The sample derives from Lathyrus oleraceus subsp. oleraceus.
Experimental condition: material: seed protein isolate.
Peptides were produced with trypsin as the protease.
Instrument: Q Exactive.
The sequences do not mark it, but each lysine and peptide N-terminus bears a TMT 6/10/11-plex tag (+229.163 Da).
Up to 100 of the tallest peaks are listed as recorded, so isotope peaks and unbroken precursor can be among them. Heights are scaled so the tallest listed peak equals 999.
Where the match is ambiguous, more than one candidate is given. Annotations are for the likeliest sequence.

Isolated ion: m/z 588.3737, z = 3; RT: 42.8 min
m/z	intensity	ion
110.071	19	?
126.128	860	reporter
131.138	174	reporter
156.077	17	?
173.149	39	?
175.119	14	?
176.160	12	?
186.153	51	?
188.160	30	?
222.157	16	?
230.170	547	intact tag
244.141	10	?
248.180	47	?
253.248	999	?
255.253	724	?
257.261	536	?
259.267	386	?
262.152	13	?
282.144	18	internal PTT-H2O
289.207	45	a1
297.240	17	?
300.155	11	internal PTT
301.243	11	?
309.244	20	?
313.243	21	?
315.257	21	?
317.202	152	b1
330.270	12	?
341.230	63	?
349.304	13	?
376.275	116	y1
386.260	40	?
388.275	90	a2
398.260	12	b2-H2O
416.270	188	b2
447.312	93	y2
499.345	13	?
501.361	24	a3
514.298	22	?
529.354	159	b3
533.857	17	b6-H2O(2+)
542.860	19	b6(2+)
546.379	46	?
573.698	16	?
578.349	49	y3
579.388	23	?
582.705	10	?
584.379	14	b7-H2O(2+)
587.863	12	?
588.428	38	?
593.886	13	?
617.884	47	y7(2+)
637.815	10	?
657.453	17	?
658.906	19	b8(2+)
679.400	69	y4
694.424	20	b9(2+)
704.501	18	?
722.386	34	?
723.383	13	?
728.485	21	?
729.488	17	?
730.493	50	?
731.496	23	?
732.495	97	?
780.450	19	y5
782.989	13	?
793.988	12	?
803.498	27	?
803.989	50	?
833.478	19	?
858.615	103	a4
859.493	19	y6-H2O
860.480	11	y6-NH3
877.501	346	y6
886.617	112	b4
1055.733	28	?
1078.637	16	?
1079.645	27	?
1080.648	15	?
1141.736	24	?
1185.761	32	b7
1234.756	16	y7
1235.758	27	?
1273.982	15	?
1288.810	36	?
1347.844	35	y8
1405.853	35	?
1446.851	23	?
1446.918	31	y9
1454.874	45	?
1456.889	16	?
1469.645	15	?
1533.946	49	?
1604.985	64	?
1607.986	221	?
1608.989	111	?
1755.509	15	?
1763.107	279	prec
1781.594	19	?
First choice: SVIKPTTMAK, 99%
Modified residues: only the fixed ones
Calculated monoisotopic mass: 1762.0995 Da
Explained intensity: 45%
Bond coverage: 9 of 9
Protein: Senescence domain-containing protein (KIW84_073925, A0A9D4VPY0)
Protein positions: 418-427
Measured neutral mass: 1762.099 Da